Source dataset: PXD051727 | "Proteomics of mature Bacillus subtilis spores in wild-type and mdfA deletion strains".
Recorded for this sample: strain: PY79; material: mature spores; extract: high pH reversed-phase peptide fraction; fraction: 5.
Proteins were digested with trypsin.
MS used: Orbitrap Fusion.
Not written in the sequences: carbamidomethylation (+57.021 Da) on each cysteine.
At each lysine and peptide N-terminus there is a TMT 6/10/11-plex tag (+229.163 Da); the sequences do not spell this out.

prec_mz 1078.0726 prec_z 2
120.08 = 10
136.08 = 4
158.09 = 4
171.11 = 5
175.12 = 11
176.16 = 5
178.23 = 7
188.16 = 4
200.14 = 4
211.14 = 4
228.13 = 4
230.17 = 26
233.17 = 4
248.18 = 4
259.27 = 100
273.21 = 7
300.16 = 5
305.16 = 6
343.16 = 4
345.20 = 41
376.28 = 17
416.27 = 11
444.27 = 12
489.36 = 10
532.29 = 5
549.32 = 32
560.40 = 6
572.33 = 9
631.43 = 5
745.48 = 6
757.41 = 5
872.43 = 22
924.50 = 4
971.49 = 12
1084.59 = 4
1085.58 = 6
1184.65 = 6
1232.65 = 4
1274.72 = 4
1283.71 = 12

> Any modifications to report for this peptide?
No modifications to list.

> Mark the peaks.
y1 +R = 175.12 | y4 +NIF = 549.32 | y7 +FID = 924.50 | y9 +LF = 1184.65 | y10 +V = 1283.71 | b1 +D = 345.20 | b2 +V = 444.27 | b3 +Q = 572.33 | b5 +GQ = 757.41 | b6 +D = 872.43 | b7 +V = 971.49 | b8 +L = 1084.59 | y1-NH3 = 158.09 | y2-NH3 = 305.16 | y4-NH3 = 532.29 | a2 = 416.27 | VQ-CO internal = 200.14 | VQ internal = 228.13 | QDV internal = 343.16 | imm(F) = 120.08 | intact tag = 230.17

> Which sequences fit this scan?
DVQGQDVLFFIDNIFR
Estimated confidence: 0.99